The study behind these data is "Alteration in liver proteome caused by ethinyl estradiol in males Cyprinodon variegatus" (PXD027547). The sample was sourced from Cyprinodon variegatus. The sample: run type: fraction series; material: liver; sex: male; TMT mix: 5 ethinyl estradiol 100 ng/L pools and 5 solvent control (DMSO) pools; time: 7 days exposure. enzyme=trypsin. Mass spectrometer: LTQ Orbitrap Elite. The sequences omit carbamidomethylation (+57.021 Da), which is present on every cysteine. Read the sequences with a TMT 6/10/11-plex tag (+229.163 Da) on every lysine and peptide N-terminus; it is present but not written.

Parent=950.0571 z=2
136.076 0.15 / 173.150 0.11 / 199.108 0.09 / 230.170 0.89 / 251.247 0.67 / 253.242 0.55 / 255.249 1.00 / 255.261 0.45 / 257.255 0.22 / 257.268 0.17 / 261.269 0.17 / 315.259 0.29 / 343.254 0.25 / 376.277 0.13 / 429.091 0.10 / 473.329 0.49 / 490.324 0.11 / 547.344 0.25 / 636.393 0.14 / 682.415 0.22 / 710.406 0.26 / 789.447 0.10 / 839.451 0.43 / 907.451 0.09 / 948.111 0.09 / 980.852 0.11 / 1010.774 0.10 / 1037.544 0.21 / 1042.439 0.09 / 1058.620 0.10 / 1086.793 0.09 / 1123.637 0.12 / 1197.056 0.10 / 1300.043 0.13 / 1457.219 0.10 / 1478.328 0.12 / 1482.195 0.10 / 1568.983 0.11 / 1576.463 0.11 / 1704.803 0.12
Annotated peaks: imm(Y) at 136.076, cleaved tag at 230.170, a1 at 315.259, b1 at 343.254, y1 at 376.277, y2 at 473.329, b2 at 490.324, b3 at 547.344, y3 at 636.393, a4 at 682.415, b4 at 710.406, b5 at 839.451, b7 at 1037.544
Peptide: LFGYEPTILYPK - 0.99
Theoretical neutral mass: 1898.0959 Da; Error: +2.0 ppm; Bond coverage: 9 of 11; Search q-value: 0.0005; Neutral mass: 1898.100 Da